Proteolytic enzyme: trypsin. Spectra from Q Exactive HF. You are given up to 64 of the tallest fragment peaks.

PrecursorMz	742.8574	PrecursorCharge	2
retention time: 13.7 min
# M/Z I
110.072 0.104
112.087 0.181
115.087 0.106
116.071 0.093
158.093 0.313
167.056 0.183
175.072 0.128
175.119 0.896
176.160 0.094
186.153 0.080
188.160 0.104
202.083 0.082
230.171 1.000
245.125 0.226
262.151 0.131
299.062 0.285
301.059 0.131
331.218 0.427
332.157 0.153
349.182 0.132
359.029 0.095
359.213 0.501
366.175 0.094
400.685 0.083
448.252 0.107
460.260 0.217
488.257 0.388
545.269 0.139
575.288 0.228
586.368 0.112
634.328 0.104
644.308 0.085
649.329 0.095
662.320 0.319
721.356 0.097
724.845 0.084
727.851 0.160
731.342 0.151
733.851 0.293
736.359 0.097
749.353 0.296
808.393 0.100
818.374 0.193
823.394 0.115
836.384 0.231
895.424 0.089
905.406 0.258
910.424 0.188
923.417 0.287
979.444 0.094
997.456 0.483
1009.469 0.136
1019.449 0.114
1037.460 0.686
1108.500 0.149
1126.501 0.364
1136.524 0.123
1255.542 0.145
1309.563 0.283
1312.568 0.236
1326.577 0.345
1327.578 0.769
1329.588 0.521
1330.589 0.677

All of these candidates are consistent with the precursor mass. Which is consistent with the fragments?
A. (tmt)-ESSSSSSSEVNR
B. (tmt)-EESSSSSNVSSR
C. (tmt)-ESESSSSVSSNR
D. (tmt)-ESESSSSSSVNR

B, peptide (tmt)-EESSSSSNVSSR.

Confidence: near certain, 99%
Fragment matches:
whole tag	230.17
y1	175.12
b8	1037.46
b1	359.21
y10	997.46
a1	331.22
b2	488.26
y11	1126.50
b4	662.32
y1-NH3	158.09
b5	749.35
precursor-H2O 2+	733.85
b7	923.42
b7-H2O	905.41
b6	836.38
b3	575.29
y2-NH3	245.13
a2	460.26
b6-H2O	818.37
y9	910.42
immonium R-NH3	112.09
y3-NH3	332.16
b5-H2O	731.34
y5-NH3	545.27
a8	1009.47
y3	349.18
y2	262.15
int. SS	175.07
b9	1136.52
y8	823.39
b8-H2O	1019.45
y4	448.25
a4	634.33
a6	808.39
a5	721.36
y7	736.36
y6	649.33
y10-H2O	979.44
a7	895.42
b4-H2O	644.31
int. SN	202.08